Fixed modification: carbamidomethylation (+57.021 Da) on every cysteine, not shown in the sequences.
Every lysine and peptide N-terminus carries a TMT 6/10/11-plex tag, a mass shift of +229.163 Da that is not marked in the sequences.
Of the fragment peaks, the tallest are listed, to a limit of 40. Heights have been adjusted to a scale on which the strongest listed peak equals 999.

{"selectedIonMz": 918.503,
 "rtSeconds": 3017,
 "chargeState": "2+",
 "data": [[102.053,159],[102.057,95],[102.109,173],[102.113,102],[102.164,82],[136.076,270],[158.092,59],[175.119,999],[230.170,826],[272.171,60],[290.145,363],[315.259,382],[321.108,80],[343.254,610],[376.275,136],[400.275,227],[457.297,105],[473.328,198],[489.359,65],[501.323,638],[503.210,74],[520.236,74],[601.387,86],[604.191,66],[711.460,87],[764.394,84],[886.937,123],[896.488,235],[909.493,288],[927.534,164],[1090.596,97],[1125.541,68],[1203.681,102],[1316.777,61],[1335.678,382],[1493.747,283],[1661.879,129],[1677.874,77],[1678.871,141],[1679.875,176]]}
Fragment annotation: 175.119 [y1 +R]; 290.145 [y2 +D]; 520.236 [y4 +TE]; 1125.541 [y9]; 1335.678 [y11 +PL]; 1493.747 [y13 +GT]; 343.254 [b1 +I]; 400.275 [b2 +G]; 501.323 [b3 +T]; 711.460 [b5 +PL]; 927.534 [b7 +SE]; 1090.596 [b8 +Y]; 1203.681 [b9 +L]; 1316.777 [b10 +L]; 1661.879 [b13 +TED]; 158.092 [y1-NH3]; 503.210 [y4-NH3]; 315.259 [a1]; 473.328 [a3]; 909.493 [precursor-H2O++]; 136.076 [imm. Y]; 230.170 [cleaved tag]
Sequence: IGTPLSEYLLTEDR
Match probability: 0.99
PTMs: only the fixed ones; Formula: C79[13C]4H135N18[15N]O27; Share of listed intensity explained: 76%; Cleavages seen: 10 of 13; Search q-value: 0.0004; Source protein: UDP-N-acetylmuramoylalanine--D-glutamate ligase (murD, A0A6P1ZN46); Position in protein: 149-162; Precursor neutral mass: 1834.991 Da; Order not fixed by the main ion series: P4-L5, S6-E7, T11-E12

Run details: The analysed material came from Oceanidesulfovibrio marinus. Sample details: run type: fraction series; strain: CS1; material: cells. The enzyme used for digestion was trypsin. Setup: Q Exactive Plus, HCD.